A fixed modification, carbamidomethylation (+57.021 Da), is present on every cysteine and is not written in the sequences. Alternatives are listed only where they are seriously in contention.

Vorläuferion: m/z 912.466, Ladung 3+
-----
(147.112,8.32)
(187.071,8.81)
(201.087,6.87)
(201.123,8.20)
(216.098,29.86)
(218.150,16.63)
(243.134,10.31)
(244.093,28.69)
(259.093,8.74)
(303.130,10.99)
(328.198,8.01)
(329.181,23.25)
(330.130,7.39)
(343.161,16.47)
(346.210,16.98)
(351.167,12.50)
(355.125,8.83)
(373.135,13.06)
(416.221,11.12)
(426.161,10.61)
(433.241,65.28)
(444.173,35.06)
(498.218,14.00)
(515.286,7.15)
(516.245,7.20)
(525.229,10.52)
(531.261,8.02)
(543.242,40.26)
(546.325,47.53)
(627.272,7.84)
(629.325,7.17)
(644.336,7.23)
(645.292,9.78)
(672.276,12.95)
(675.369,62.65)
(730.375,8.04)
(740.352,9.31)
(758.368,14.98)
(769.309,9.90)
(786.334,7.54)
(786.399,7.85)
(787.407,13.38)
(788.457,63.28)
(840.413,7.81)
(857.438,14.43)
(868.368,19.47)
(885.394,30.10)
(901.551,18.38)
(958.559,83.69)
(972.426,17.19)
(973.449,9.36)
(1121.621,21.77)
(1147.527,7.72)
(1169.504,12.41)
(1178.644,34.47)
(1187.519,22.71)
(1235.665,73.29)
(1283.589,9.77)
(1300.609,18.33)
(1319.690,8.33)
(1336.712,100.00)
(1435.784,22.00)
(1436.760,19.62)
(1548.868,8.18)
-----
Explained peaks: y(1) +K 147.112, y(2) +A 218.150, y(3) +Q 346.210, y(4) +S 433.241, y(5) +L 546.325, y(6) +E 675.369, y(7) +L 788.457, y(9) +GL 958.559, y(10) +Y 1121.621, y(11) +G 1178.644, y(12) +G 1235.665, y(13) +T 1336.712, y(14) +V 1435.784, y(15) +L 1548.868, b(3) +GGE 244.093, b(4) +E 373.135, b(5) +A 444.173, b(6) +V 543.242, b(8) +EN 786.334, b(9) +V 885.394, b(10) +S 972.426, b(12) +SQ 1187.519, b(13) +L 1300.609, y(2)-NH3 201.123, y(3)-H2O 328.198, y(3)-NH3 329.181, y(13)-NH3 1319.690, b(4)-H2O 355.125, b(5)-H2O 426.161, b(6)-H2O 525.229, b(8)-NH3 769.309, b(9)-NH3 868.368, b(12)-H2O 1169.504, b(13)-NH3 1283.589, a(3) 216.098, int. GE 187.071, int. EA 201.087, int. LE 243.134, int. EE 259.093, int. SSQ 303.130, int. EEA 330.130, int. VEN 343.161
Candidate: GGEEAVENVSSQLVTGGYGLLELSQAK [99%]
Chemical formula: C117H191N31O44; Explained intensity: 82%; Source protein: ATP-binding protein of ABC transporter (gldA, Q6MP43); Position in protein: 267-293; Organism: Bdellovibrio bacteriovorus; Precursor neutral mass: 2734.376 Da; Order taken from the database: G1-E3, E7-N8, S11-Q12, G19-L20

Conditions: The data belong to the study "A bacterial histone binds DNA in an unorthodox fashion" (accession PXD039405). Sample details: organism: Bdellovibrio bacteriovorus; material: cells; extract: whole cell extract; method: Q Exactive, HCD, 120 min gradient. Protease: trypsin. Spectra were acquired by HCD fragmentation.